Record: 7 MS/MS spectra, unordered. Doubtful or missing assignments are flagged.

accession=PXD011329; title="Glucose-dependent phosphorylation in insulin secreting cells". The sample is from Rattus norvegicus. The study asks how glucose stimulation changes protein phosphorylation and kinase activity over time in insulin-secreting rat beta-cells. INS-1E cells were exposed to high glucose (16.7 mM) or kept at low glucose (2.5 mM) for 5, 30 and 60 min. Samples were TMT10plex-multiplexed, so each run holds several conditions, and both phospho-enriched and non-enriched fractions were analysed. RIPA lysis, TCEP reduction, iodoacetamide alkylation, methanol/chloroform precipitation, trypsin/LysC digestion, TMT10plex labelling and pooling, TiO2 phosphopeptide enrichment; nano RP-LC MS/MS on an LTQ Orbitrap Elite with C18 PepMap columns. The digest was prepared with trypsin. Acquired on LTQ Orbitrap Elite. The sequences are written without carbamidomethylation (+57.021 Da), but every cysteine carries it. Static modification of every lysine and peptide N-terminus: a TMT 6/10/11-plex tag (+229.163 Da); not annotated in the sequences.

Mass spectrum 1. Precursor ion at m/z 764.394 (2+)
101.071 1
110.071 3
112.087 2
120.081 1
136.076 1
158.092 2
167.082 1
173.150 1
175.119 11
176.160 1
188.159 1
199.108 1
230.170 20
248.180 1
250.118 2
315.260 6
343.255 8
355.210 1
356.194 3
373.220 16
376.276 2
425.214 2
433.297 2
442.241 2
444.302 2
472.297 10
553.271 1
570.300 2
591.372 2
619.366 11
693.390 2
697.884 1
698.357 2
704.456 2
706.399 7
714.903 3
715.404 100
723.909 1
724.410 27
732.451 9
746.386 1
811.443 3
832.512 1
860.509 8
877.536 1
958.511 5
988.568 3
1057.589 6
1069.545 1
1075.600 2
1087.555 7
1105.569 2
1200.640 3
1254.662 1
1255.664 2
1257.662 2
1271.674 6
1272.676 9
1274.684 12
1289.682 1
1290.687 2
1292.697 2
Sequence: LEFIQQS[Phospho]PTR, 99%
Annotation:
- imm. Q, 101.071
- imm. R-17, 112.087
- imm. F, 120.081
- y1-17, 158.092
- y1, 175.119
- internal PT, 199.108
- tag ion, 230.170
- a1, 315.260
- b1, 343.255
- y3-18, 355.210
- y3-17, 356.194
- y3, 373.220
- y4-98, 442.241
- a2, 444.302
- b2, 472.297
- y5-98, 570.300
- a3, 591.372
- b3, 619.366
- y6-98, 698.357
- a4, 704.456
- prec-98(2+), 715.404
- b4, 732.451
- y7-98, 811.443
- a5, 832.512
- b5, 860.509
- y8-98, 958.511
- b6, 988.568
- b7-98, 1057.589
- y9-98, 1087.555

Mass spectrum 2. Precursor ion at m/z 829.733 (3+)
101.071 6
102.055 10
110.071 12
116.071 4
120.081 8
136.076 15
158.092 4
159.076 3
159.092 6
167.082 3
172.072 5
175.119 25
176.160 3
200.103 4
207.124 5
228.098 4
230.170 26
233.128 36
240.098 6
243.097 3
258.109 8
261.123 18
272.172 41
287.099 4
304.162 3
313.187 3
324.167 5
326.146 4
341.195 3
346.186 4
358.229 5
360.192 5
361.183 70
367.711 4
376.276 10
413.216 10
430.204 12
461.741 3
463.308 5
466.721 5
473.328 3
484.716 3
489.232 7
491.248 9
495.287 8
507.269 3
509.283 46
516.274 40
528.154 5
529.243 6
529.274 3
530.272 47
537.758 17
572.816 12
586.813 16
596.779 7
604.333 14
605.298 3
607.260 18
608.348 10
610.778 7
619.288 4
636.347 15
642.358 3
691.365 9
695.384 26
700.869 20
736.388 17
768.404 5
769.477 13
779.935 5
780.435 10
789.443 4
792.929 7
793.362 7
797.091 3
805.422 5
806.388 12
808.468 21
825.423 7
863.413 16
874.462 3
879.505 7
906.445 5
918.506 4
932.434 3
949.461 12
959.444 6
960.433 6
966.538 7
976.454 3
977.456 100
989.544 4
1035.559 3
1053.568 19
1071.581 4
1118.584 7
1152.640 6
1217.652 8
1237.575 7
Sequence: TCLSDGNPYVSSALSVPAS[Phospho]PR, 99%
Annotation:
- imm. Y, 136.076
- y1-17, 158.092
- y1, 175.119
- tag ion, 230.170
- y2, 272.172
- internal DGN, 287.099
- y3-98, 341.195
- internal PYV, 360.192
- b2, 491.248
- y5-98, 509.283
- b3, 604.333
- y5, 607.260
- y6-98, 608.348
- b4, 691.365
- y7-98, 695.384
- y7, 793.362
- b5, 806.388
- y8-98, 808.468
- b6, 863.413
- y9-98, 879.505
- y8, 906.445
- a7, 949.461
- b7-18, 959.444
- b7-17, 960.433
- y10-98, 966.538
- b7, 977.456
- y11-98, 1053.568
- y12-98, 1152.640
- b9, 1237.575

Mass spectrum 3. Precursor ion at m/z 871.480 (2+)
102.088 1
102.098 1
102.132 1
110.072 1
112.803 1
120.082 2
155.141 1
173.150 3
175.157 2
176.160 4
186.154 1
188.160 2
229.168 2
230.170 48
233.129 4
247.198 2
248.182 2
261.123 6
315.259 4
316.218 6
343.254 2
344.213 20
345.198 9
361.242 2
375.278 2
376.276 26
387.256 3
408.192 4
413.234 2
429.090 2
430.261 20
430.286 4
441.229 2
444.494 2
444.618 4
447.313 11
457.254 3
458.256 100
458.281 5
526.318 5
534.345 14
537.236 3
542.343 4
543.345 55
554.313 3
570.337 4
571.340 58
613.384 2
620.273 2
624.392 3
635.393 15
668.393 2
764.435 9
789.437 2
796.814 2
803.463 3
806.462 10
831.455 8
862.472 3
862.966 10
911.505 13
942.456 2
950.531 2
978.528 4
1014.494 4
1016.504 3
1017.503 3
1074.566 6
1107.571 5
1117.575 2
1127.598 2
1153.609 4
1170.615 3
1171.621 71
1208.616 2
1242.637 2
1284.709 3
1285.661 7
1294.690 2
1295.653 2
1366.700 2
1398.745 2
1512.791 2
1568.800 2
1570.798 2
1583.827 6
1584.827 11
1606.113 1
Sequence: NNIPYFETSAK, 99%
Annotation:
- imm. F, 120.082
- tag ion, 230.170
- internal PY-28, 233.129
- internal PY, 261.123
- a1, 316.218
- b1, 344.213
- y1, 376.276
- internal PYF, 408.192
- a2, 430.261
- y2-17, 430.286
- b2-17, 441.229
- y2, 447.313
- b2, 458.256
- y3, 534.345
- internal PYFE, 537.236
- a3, 543.345
- b3-17, 554.313
- b3, 571.340
- y4, 635.393
- b4, 668.393
- y5, 764.435
- a5, 803.463
- b5, 831.455
- prec-18(2+), 862.472
- prec-17(2+), 862.966
- y6, 911.505
- a6, 950.531
- b6, 978.528
- y7, 1074.566
- b7, 1107.571
- y8-18, 1153.609
- y8, 1171.621
- b8, 1208.616
- y9, 1284.709
- b9, 1295.653
- y10, 1398.745

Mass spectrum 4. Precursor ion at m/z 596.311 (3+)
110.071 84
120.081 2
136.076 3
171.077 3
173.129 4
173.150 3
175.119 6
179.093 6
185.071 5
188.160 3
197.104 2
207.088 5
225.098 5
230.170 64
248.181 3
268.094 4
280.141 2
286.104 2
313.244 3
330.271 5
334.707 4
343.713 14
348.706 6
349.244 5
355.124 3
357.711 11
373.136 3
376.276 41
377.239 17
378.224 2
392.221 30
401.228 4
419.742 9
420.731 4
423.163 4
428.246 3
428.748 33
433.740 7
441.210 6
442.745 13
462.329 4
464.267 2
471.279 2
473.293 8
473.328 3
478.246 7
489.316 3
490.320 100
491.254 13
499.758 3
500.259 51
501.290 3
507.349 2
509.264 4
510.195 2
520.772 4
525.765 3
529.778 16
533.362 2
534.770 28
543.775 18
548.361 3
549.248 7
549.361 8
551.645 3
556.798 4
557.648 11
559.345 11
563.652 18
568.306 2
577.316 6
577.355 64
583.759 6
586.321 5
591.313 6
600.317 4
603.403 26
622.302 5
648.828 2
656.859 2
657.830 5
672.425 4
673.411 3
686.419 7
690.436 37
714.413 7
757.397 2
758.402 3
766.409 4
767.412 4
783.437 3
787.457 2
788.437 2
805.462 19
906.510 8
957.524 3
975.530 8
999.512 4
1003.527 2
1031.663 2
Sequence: FLSHS[Phospho]TDSLNK, 99%
Annotation:
- imm. H, 110.071
- imm. F, 120.081
- internal SH-28, 197.104
- internal SH-18, 207.088
- internal SH, 225.098
- tag ion, 230.170
- b4-18(2+), 348.706
- a1, 349.244
- b4(2+), 357.711
- y1, 376.276
- b1, 377.239
- b5-98(2+), 392.221
- b5(2+), 441.210
- b6-98(2+), 442.745
- a2, 462.329
- y2-17, 473.293
- b2, 490.320
- b7-98(2+), 500.259
- b8-98(2+), 543.775
- b7(2+), 549.248
- a3, 549.361
- y8-98(2+), 556.798
- b3-18, 559.345
- prec-98(3+), 563.652
- b3, 577.355
- b8-18(2+), 583.759
- b9-98(2+), 600.317
- y3, 603.403
- y10-98(2+), 656.859
- y4-18, 672.425
- y4-17, 673.411
- a4, 686.419
- y4, 690.436
- b4, 714.413
- b5-98, 783.437
- y5-18, 787.457
- y5-17, 788.437
- y5, 805.462
- y6, 906.510
- y7-98, 975.530
- b7-98, 999.512

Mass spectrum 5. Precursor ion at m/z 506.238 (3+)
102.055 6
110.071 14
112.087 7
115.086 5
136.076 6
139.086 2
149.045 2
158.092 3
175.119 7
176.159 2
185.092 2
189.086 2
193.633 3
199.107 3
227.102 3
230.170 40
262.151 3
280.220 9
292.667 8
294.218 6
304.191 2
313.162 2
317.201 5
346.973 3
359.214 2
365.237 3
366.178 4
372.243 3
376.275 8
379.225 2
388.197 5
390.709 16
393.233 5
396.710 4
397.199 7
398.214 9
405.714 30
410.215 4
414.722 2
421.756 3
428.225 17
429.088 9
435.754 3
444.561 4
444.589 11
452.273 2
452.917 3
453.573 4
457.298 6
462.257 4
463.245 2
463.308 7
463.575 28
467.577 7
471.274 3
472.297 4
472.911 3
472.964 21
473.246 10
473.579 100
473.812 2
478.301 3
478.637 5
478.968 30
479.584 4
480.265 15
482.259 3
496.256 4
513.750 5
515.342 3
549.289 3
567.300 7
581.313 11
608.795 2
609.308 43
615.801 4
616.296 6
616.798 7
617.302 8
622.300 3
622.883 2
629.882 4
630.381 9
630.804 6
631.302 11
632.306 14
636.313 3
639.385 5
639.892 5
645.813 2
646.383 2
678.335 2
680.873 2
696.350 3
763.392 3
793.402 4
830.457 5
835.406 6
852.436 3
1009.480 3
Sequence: YSEPERPS[Phospho]SR, 85%; YSEPERPSS[Phospho]R, 10%
The site of the modification is ambiguous.
Annotation, taking the likeliest candidate:
- imm. E, 102.055
- imm. R-17, 112.087
- imm. Y, 136.076
- y1-17, 158.092
- y1, 175.119
- tag ion, 230.170
- y2, 262.151
- y5-98(2+), 292.667
- a1, 365.237
- b1, 393.233
- y7-98(2+), 405.714
- y4-98, 428.225
- a2, 452.273
- b2-18, 462.257
- prec-98(3+), 473.579
- b2, 480.265
- b6(2+), 496.256
- y9-98(2+), 513.750
- a3, 581.313
- b3, 609.308
- b5, 835.406

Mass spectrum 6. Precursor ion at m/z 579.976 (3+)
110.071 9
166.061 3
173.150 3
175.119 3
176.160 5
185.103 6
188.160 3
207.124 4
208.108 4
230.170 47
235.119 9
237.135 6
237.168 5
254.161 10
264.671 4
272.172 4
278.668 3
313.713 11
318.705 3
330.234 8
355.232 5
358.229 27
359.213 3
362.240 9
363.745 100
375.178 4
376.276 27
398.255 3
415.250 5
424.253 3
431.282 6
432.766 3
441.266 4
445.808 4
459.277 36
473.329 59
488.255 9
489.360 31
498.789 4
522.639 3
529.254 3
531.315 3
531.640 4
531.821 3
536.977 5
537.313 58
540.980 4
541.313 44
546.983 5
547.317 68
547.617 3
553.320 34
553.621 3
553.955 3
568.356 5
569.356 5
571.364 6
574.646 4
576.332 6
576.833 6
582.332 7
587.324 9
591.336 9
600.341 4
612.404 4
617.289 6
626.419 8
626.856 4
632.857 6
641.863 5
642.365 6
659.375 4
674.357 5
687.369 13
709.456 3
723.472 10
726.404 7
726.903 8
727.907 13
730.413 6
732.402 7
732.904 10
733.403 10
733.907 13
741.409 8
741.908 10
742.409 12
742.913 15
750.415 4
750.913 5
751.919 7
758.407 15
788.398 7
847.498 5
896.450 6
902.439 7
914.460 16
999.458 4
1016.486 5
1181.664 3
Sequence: QTPMASS[Phospho]PRPK, 98%
Annotation:
- tag ion, 230.170
- y2(2+), 237.168
- a1, 330.234
- y4-17(2+), 355.232
- b1, 358.229
- y4(2+), 363.745
- y1, 376.276
- y5-98(2+), 398.255
- a2, 431.282
- b2-18, 441.266
- b2, 459.277
- y2, 473.329
- prec-98(3+), 547.317
- y9-98(2+), 591.336
- y3-17, 612.404
- y10-98(2+), 641.863
- y10-98(2+) iso1, 642.365
- a4, 659.375
- b4, 687.369
- y4-17, 709.456
- a5, 730.413
- b5, 758.407
- b7-98, 914.460
- y9-98, 1181.664

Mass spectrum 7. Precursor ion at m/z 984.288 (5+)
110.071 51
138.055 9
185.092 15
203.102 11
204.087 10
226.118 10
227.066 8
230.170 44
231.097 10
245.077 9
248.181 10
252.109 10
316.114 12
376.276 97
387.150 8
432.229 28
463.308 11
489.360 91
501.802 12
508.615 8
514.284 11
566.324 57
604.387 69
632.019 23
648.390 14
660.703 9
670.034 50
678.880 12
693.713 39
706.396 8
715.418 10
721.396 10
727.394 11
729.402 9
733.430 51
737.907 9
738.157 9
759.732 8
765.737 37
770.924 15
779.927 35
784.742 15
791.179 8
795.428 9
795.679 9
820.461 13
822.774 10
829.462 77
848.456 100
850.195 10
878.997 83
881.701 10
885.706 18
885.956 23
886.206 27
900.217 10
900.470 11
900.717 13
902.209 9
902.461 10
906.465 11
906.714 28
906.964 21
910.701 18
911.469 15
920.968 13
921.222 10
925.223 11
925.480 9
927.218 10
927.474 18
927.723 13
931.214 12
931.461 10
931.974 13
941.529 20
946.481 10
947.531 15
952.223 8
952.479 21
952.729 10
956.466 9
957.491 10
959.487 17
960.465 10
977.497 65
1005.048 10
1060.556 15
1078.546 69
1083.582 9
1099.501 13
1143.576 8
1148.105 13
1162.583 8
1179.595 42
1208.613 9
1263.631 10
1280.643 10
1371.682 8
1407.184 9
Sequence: SDGGVKEPQTTVVHNATDGIKGS[Phospho]TESCNTTTEDEDLK, 40%; SDGGVKEPQTTVVHNATDGIKGSTES[Phospho]CNTTTEDEDLK, 40%; SDGGVKEPQTTVVHNATDGIKGST[Phospho]ESCNTTTEDEDLK, 15%
The site of the modification is ambiguous.
Annotation, taking the likeliest candidate:
- imm. H, 110.071
- internal TT-18, 185.092
- internal TT, 203.102
- internal PQ, 226.118
- internal ED-18, 227.066
- tag ion, 230.170
- internal TE, 231.097
- internal ED, 245.077
- internal HN, 252.109
- y1, 376.276
- b2, 432.229
- y2, 489.360
- b6(2+), 501.802
- b7(2+), 566.324
- y3, 604.387
- b14(3+), 632.019
- b15(3+), 670.034
- b9(2+), 678.880
- b16(3+), 693.713
- y4-18, 715.418
- b17(3+), 727.394
- b10(2+), 729.402
- y4, 733.430
- b18(3+), 765.737
- b11-18(2+), 770.924
- b11(2+), 779.927
- b19(3+), 784.742
- b12-18(2+), 820.461
- b12(2+), 829.462
- y5, 848.456
- b13(2+), 878.997
- b21(3+), 941.529
- b14(2+), 947.531
- y6-18, 959.487
- y6-17, 960.465
- y6, 977.497
- y7, 1078.546
- b18(2+), 1148.105
- y8, 1179.595
- y9, 1280.643